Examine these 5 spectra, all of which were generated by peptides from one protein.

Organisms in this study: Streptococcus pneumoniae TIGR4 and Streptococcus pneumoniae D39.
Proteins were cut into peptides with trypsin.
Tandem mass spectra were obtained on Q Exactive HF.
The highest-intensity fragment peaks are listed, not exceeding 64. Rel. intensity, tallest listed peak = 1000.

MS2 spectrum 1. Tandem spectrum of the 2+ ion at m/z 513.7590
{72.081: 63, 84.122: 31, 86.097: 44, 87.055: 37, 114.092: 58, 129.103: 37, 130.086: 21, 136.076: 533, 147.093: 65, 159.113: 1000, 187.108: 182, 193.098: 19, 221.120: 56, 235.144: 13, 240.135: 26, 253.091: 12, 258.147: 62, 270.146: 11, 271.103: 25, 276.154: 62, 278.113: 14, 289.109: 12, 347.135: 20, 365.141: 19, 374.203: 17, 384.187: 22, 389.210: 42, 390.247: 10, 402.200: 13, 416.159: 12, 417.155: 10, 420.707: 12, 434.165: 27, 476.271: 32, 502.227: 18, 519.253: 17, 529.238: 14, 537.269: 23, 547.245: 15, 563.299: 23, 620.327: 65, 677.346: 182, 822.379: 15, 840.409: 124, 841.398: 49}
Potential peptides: {"SVYGGSSIEK": 0.99}
Peak assignments: 72.081 -> imm V, 86.097 -> imm L/I, 129.103 -> y1-H2O, 130.086 -> y1-NH3, 136.076 -> imm Y, 159.113 -> a2, 187.108 -> b2, 258.147 -> y2-H2O, 276.154 -> y2, 278.113 -> internal YGG, 420.707 -> y8 2+, 476.271 -> y4, 563.299 -> y5, 620.327 -> y6, 677.346 -> y7, 840.409 -> y8

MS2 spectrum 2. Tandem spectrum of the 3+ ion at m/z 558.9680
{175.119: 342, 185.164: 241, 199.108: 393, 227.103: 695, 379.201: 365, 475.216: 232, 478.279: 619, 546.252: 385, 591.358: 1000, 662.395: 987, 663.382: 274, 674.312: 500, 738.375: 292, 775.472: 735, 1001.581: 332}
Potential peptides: {"LM(ox)DVAQPELAIVFGR": 0.99}
Peak assignments: 175.119 -> y1, 199.108 -> internal PE-CO, 227.103 -> internal PE, 379.201 -> y3, 475.216 -> b4, 478.279 -> y4, 546.252 -> b5, 591.358 -> y5, 662.395 -> y6, 674.312 -> b6, 775.472 -> y7, 1001.581 -> y9

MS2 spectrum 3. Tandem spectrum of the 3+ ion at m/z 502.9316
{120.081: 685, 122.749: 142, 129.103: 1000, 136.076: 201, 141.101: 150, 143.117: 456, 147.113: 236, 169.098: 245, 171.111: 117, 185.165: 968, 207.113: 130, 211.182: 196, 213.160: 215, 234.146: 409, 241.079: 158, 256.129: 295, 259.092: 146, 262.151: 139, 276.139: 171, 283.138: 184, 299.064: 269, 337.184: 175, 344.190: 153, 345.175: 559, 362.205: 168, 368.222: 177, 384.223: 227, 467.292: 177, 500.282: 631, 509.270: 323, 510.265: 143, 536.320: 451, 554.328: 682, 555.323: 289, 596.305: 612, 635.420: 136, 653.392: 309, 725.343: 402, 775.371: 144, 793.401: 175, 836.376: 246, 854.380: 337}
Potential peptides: {"GLKPASVEESFQSK": 0.99}
Peak assignments: 120.081 -> imm F, 129.103 -> y1-H2O, 141.101 -> b3-H2O 2+, 143.117 -> a2, 147.113 -> y1, 169.098 -> internal PA, 171.111 -> b2, 234.146 -> y2, 241.079 -> internal EE-H2O, 256.129 -> internal PAS, 259.092 -> internal EE, 344.190 -> y3-H2O, 345.175 -> y3-NH3, 362.205 -> y3, 384.223 -> internal KPAS, 467.292 -> b5, 509.270 -> y4, 536.320 -> b6-H2O, 554.328 -> b6, 596.305 -> y5, 653.392 -> b7, 725.343 -> y6, 836.376 -> y7-H2O, 854.380 -> y7

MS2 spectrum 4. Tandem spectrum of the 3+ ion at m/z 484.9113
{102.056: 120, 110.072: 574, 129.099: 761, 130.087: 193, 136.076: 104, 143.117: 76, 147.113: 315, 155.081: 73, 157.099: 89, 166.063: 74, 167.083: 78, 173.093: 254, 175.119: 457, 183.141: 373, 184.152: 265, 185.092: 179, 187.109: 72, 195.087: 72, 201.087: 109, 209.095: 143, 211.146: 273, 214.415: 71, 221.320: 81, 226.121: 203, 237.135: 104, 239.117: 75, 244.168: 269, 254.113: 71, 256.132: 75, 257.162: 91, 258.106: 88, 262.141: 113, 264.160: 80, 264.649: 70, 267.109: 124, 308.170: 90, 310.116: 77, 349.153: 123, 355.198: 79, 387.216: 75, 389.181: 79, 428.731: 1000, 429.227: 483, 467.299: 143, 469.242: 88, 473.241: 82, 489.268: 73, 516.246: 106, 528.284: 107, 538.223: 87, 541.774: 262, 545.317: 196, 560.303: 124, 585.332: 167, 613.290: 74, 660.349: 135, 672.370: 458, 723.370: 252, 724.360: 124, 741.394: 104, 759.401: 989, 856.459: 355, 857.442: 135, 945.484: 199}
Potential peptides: {"AEGIHGDLDQNKR": 0.99}
Peak assignments: 102.056 -> imm E, 110.072 -> imm H, 173.093 -> a2, 175.119 -> y1, 201.087 -> b2, 258.106 -> b3, 264.649 -> y4-NH3 2+, 308.170 -> internal GIH, 310.116 -> internal HGD, 387.216 -> y6 2+, 473.241 -> y8 2+, 528.284 -> y4-NH3, 541.774 -> y9 2+, 545.317 -> y4, 660.349 -> y5, 945.484 -> y8

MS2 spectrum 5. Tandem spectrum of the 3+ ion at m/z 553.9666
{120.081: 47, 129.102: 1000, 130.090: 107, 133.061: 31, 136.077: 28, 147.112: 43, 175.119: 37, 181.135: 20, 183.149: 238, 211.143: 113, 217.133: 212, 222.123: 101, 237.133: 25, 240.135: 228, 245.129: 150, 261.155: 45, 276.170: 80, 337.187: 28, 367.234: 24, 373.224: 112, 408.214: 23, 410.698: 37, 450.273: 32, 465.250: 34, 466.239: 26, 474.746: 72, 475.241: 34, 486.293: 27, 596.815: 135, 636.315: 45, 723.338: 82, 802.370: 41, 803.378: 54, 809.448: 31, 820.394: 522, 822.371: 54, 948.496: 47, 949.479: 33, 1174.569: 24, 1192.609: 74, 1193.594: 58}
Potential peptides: {"EKPLPFKPSGNGFGGK": 0.99}
Peak assignments: 120.081 -> imm F, 129.102 -> y1-H2O, 147.112 -> y1, 240.135 -> b2-H2O, 261.155 -> y3, 337.187 -> b3-H2O, 373.224 -> internal PFK, 410.698 -> y9 2+, 450.273 -> b4-H2O, 465.250 -> y5, 466.239 -> y10-NH3 2+, 474.746 -> y10 2+, 596.815 -> y12 2+, 636.315 -> y7, 723.338 -> y8, 802.370 -> y9-H2O, 803.378 -> y9-NH3, 820.394 -> y9, 948.496 -> y10, 1192.609 -> y12

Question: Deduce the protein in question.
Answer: DEAD-box ATP-dependent RNA helicase CshA (cshA, P0A4D7, Streptococcus pneumoniae).

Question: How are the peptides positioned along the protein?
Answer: SVYGGSSIEK (102-111), LMDVAQPELAIVFGR (233-247), AEGIHGDLDQNKR (266-278), GLKPASVEESFQSK (364-377), EKPLPFKPSGNGFGGK (440-455).

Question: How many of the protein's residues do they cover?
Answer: In residues: 68 of 524, or 13%.